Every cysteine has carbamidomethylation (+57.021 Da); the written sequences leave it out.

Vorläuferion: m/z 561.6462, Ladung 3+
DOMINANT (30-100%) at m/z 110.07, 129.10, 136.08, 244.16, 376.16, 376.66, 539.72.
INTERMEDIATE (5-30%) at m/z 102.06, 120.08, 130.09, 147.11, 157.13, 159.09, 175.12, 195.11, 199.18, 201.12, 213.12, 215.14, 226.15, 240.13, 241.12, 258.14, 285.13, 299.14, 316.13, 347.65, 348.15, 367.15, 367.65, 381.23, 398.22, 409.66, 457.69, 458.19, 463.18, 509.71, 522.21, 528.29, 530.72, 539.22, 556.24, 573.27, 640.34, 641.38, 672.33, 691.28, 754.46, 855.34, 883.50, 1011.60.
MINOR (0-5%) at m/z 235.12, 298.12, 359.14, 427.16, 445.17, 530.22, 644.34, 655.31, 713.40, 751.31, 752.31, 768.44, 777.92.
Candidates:
* KEWEVKEILFHPK, probability 99%
Explained intensity: 43%
Bond coverage: 11 of 12
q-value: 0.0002
Observed mass: 1681.917 Da
Stretches of unproven order: W3-E4
Peak labels:
  102.06 immonium E
  110.07 immonium H
  120.08 immonium F
  129.10 y1-H2O
  130.09 y1-NH3
  147.11 y1
  159.09 immonium W
  226.15 y2-H2O
  240.13 b2-H2O
  241.12 b2-NH3
  244.16 y2
  258.14 b2
  381.23 y3
  398.22 internal LFH
  427.16 internal EWE-H2O
  445.17 internal EWE
  528.29 y4
  556.24 b4-NH3
  573.27 b4
  641.38 y5
  644.34 a5
  655.31 b5-NH3
  672.33 b5
  713.40 y11++
  754.46 y6
  777.92 y12++
  883.50 y7
  1011.60 y8

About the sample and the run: Protein cleavage by trypsin. Instrument of acquisition: Q Exactive HF-X.